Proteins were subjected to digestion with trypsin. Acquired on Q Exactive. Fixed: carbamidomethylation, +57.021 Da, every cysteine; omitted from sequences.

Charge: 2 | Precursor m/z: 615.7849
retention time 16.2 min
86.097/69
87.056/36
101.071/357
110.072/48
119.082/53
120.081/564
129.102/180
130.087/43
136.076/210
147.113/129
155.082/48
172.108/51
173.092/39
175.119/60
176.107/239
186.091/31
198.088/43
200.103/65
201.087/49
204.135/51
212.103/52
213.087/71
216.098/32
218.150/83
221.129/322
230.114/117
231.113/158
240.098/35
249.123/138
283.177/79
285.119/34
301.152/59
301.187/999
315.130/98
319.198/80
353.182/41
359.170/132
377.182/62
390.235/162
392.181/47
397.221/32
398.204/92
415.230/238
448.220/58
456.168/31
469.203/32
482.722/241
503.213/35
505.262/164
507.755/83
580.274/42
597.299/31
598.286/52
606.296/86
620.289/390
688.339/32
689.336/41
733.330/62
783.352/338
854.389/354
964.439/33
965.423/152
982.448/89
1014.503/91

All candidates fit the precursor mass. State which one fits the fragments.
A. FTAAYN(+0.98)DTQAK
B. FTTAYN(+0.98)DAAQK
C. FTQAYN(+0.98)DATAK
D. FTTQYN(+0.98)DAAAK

Answer: C
b and y ions that find a matching peak: 4 for A, 3 for B, 13 for C and 5 for D.

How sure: confident
Peaks accounted for: y3-H2O = 301.187; Imm-F = 120.081; y6 = 620.289; Imm-Q = 101.071; y8 = 854.389; y7 = 783.352; a2 = 221.129; y9-H2O++ = 482.722; Imm-Y = 136.076; y1-H2O = 129.102; y5 = 505.262; y4 = 390.235; b2-H2O = 231.113; y9-NH3 = 965.423; b2 = 249.123; b3-H2O = 359.170; y1 = 147.113; int. TQ = 230.114; y9 = 982.448; y2 = 218.150; y3 = 319.198; int. QA = 200.103; b3 = 377.182; int. TQA = 301.152; b4 = 448.220; int. TQ-H2O = 212.103; int. QA-CO = 172.108; int. AT-H2O = 155.082; y7++ = 392.181; y1-NH3 = 130.087; int. AT = 173.092; y9-H2O = 964.439